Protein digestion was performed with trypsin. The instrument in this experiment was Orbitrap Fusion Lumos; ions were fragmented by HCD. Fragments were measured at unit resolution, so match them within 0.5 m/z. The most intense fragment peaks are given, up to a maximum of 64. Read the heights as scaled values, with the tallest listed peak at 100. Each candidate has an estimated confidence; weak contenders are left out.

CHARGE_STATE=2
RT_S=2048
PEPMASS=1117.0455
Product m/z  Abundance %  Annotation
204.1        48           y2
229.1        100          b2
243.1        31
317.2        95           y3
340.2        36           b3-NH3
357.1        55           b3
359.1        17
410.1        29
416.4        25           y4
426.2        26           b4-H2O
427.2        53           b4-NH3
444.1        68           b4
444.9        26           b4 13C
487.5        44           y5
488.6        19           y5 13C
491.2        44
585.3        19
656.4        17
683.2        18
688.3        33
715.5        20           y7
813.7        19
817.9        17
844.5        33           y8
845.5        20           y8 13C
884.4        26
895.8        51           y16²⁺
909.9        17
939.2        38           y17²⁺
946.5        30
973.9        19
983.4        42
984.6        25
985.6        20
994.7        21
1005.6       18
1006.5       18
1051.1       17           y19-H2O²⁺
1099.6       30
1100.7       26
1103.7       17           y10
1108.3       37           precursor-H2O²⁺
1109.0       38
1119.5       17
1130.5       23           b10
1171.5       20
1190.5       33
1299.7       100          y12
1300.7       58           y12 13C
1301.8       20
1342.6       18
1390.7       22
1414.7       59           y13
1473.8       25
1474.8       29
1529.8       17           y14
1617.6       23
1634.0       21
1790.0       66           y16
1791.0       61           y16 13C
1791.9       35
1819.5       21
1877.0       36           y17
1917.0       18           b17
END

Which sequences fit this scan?
1) NNQSPYDDPVMKEDIAVLGK (99%)